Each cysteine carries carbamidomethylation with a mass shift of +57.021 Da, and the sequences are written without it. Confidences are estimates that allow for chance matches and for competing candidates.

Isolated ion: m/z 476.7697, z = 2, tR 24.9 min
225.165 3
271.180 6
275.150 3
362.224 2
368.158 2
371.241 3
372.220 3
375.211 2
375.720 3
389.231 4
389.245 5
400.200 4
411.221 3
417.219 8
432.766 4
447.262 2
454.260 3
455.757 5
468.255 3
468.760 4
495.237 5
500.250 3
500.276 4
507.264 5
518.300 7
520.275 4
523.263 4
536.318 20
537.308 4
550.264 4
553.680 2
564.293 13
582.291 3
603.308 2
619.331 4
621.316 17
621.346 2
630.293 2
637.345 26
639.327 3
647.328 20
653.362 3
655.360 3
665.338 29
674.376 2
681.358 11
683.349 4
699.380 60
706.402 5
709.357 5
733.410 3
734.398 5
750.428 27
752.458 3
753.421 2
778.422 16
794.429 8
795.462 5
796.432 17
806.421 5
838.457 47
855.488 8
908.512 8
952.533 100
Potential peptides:
#1 PRYFTLR (0.99)
Theoretical neutral mass: 951.5290 Da | Intensity explained: 69% | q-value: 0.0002 | From protein: ATP phosphoribosyltransferase (hisG, Q8X8T4) | Precursor neutral mass: 951.525 Da | Peptide ends: one end was not made by the enzyme
Peak assignments:
389.245  y3+ +TLR
536.318  y4+ +F
699.380  y5+ +Y
855.488  y6+ +R
417.219  b3+ +PRY
564.293  b4+ +F
665.338  b5+ +T
778.422  b6+ +L
271.180  y2-NH3+
371.241  y3-H2O+
372.220  y3-NH3+
518.300  y4-H2O+
681.358  y5-H2O+
838.457  y6-NH3+
400.200  b3-NH3+
647.328  b5-H2O+
389.231  a3+
637.345  a5+
750.428  a6+
468.255  prec-NH3++
952.533  prec+

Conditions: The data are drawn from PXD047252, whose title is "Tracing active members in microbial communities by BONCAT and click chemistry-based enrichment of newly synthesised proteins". The study's record names Saccharomyces cerevisiae and Escherichia coli str. K-12 substr. W3110. The proteins underwent trypsin digestion. Acquisition was done on Bruker Daltonics timsTOF series.